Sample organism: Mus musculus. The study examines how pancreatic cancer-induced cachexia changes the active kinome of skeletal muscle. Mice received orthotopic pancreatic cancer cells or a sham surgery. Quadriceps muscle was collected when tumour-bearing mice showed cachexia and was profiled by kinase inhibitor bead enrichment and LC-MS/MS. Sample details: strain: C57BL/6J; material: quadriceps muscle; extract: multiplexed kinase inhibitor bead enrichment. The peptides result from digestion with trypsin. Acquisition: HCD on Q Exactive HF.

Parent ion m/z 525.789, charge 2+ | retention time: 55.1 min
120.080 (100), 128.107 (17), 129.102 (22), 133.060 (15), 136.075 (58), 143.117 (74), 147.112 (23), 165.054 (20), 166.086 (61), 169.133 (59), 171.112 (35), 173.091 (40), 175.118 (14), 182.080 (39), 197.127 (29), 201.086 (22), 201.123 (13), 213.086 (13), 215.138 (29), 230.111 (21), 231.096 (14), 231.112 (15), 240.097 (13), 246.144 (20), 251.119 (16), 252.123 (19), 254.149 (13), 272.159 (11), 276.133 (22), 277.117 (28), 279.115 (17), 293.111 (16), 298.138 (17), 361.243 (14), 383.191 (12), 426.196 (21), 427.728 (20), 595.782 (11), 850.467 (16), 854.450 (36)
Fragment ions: none made
Peptide call: no confident match
Observed mass: 1049.563 Da